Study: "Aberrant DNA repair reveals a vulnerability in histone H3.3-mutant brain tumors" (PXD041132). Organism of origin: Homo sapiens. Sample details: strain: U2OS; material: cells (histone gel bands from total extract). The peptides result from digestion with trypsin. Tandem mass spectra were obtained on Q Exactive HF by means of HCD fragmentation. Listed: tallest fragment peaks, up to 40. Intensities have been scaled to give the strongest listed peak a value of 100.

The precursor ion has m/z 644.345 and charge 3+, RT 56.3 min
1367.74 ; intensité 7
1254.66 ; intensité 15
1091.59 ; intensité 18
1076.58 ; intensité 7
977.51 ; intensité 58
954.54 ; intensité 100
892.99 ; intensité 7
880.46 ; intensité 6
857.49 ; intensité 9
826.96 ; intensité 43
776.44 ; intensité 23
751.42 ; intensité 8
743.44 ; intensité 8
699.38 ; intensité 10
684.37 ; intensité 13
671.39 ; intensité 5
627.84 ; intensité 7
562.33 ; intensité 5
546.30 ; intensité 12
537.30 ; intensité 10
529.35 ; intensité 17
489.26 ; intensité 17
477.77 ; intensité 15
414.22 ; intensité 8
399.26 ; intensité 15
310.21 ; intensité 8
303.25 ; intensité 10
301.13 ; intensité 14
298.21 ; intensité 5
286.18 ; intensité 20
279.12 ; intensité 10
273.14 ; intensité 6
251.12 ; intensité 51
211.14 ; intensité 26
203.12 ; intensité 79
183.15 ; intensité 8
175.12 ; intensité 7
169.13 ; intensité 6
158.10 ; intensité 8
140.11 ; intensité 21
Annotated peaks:
175.12,y1
251.12,a2
273.14,internal YH-CO
279.12,b2
286.18,internal TK(+56.03)
298.21,internal K(+56.03)I
301.13,internal YH
399.26,internal TK(+56.03)I
414.22,internal IYH
477.77,y8++
489.26,b7++
529.35,y4
537.30,y9-H2O++
546.30,y9++
562.33,internal TK(+56.03)IY
627.84,y10++
684.37,y11++
743.44,y6
776.44,y12++
826.96,y13++
857.49,y7
954.54,y8
977.51,b7
1091.59,y9
1254.66,y10
1367.74,y11
Possible identities:
* FMTK(+56.03)IYHPNVDK(+56.03)LGR, probability 90%
Modified residues: propionylation on K4 and propionylation on K12
Monoisotopic mass: 1930.0135 Da
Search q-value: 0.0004
Source protein: Ubiquitin-conjugating enzyme E2 N (UBE2N, P61088)
Protein positions: 71-85
Protein's organism: Homo sapiens
Order taken from the database: F1-M2, V10-D11, K12-G14